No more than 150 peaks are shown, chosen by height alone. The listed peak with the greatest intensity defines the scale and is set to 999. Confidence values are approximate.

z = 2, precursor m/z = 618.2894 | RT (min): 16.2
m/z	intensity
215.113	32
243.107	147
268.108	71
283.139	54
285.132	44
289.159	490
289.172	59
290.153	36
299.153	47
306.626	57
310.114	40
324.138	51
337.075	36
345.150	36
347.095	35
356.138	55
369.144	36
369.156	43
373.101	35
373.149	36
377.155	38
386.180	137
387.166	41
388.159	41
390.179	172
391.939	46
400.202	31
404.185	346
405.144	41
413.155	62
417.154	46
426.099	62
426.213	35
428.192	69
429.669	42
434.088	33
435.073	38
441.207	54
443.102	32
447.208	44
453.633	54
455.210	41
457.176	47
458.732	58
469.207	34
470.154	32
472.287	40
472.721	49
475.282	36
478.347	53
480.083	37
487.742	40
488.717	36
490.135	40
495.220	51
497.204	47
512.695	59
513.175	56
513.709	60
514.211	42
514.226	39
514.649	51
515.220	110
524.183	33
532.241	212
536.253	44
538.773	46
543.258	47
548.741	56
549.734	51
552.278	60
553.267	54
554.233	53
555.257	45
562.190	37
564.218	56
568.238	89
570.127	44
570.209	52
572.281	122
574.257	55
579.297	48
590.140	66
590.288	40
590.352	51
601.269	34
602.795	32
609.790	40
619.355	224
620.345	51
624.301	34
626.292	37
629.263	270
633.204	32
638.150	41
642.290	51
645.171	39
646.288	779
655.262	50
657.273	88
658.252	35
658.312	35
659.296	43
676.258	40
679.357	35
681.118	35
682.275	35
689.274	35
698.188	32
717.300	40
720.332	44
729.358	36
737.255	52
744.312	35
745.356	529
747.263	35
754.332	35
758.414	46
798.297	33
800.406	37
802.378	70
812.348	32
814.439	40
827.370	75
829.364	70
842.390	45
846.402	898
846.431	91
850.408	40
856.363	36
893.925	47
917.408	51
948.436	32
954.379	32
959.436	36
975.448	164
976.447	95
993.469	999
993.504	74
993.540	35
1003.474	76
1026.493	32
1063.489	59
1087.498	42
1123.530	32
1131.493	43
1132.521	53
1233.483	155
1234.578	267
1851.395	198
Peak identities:
a2	215.113
b2	243.107
y2	289.159
b3-NH3	373.149
y3-H2O	386.180
y3-NH3	387.166
b3	390.179
y3	404.185
y8-NH3++	488.717
y4-H2O	514.226
y4-NH3	515.220
y4	532.241
b5-H2O	572.281
b5	590.288
y5-NH3	629.263
y5	646.288
y6	745.356
y7-NH3	829.364
y7	846.402
y8-H2O	975.448
y8-H2O M+1	976.447
y8	993.469
Best candidate: NQFTVNQDNR
Certainty: firm
PTMs: none | Chemical formula: C50H78N18O19 | Matched intensity: 47% | Backbone bonds with an ion: 7 of 9 | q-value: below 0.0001 | Precursor neutral mass: 1234.564 Da

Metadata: Peptides were generated by digestion with trypsin. The peptides were measured on timsTOF Pro.